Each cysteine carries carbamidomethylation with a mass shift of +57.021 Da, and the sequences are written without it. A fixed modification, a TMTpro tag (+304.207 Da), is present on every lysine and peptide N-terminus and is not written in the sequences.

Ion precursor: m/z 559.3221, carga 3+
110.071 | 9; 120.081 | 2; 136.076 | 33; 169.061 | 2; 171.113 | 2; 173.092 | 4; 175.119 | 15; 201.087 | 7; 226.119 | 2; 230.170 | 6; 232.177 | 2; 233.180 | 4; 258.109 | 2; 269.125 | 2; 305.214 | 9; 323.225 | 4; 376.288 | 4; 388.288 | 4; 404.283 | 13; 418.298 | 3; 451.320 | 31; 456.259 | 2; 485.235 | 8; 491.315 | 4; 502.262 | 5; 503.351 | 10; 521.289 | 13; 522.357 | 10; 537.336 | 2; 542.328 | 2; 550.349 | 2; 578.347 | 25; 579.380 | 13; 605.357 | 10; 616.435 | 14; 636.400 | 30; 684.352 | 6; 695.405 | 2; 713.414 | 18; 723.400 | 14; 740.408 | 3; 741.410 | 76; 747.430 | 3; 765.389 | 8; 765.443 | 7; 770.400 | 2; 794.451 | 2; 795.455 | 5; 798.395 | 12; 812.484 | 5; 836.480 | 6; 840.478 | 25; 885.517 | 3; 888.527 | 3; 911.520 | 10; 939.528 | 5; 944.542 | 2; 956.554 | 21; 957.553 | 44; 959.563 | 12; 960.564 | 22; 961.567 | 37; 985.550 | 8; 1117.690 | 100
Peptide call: VSSYVAEGGAK
Confidence: secure, 99%
Alternatives: none
Calculated monoisotopic mass: 1674.9438 Da | Precursor error: +0.4 ppm | Bonds covered: 10 of 10 | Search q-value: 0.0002 | Taxon: Rattus norvegicus | Stretches of unproven order: none
Fragment matches:
* 136.076 = imm(Y)
* 258.109 = int(AEG)
* 305.214 = intact tag
* 376.288 = a1
* 404.283 = b1
* 451.320 = y1
* 491.315 = b2
* 522.357 = y2
* 550.349 = a3
* 578.347 = b3
* 579.380 = y3
* 636.400 = y4
* 713.414 = a4
* 723.400 = b4-H2O
* 741.410 = b4
* 747.430 = y5-H2O
* 765.443 = y5
* 812.484 = a5
* 836.480 = y6
* 840.478 = b5
* 911.520 = b6

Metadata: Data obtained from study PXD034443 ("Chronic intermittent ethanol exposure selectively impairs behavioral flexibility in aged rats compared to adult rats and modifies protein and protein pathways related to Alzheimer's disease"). Sampled organism(s): Rattus norvegicus. The sample: material: hippocampus; time: aged (70 weeks old at start); tmt mix: ethanol gavage and water gavage rats; fraction: 4. Protease: trypsin. The instrument used was Q Exactive HF.